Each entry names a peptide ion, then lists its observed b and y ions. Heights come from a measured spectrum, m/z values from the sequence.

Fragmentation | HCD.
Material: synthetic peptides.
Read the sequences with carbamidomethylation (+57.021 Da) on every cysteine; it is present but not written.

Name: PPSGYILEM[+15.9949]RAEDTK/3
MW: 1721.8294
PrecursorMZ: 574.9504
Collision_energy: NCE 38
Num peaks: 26
147.113 37 y1
195.113 8 b2
248.160 100 y2
282.145 4 b3
339.166 3 b4
363.187 7 y3
433.705 2 y7^2
492.230 2 y4
502.230 16 b5
554.769 2 y9^2
563.267 4 y5
611.311 2 y10^2
615.314 12 b6
616.311 4 b11^2
680.832 2 b12^2
719.368 4 y6
721.353 5 y12^2
728.398 4 b7
738.345 15 b13^2
764.869 6 y13^2
813.396 4 y14^2
857.440 4 b8
866.404 3 y7
995.446 4 y8
1108.530 6 y9
1221.614 2 y10

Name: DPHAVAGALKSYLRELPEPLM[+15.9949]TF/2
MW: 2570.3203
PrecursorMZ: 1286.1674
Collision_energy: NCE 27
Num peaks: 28
350.146 2 b3
414.169 1 y3
421.183 5 b4
520.251 7 b5
591.289 6 b6
624.306 14 y5
648.310 2 b7
719.347 5 b8
753.349 1 y6
832.431 5 b9
850.401 16 y7
861.470 1 b16^2
960.526 4 b10
963.486 2 y8
974.518 4 b18^2
1026.545 1 y18^2
1047.558 2 b11
1076.080 1 y19^2
1079.586 4 b20^2
1092.528 1 y9
1111.598 4 y20^2
1153.104 5 b21^2
1180.128 43 y21^2
1203.628 3 b22^2
1210.621 1 b12
1228.654 100 y22^2
1248.629 1 y10
1524.777 1 y12

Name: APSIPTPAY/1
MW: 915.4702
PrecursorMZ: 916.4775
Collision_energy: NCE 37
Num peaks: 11
169.097 76 b2
182.081 4 y1
253.118 14 y2
256.129 44 b3
350.171 100 y3
369.213 7 b4
451.219 12 y4
466.266 1 b5
548.271 5 y5
567.314 1 b6
661.356 1 y6

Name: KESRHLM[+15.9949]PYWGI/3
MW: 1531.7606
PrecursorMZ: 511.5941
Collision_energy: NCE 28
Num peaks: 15
132.102 67 y1
189.123 79 y2
258.145 3 b2
345.177 1 b3
375.203 5 y3
376.214 3 b6^2
449.732 19 b7^2
498.258 5 b8^2
501.278 1 b4
579.790 52 b9^2
635.319 2 y5
672.830 45 b10^2
701.340 100 b11^2
751.421 3 b6
898.456 10 b7

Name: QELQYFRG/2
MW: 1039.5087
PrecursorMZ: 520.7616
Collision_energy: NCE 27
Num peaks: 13
232.140 15 y2
258.108 22 b2
335.669 5 y5^2
371.193 19 b3
379.209 40 y3
392.211 10 y6^2
456.732 1 y7^2
499.251 2 b4
542.272 100 y4
662.314 1 b5
670.331 54 y5
783.415 51 y6
912.457 7 y7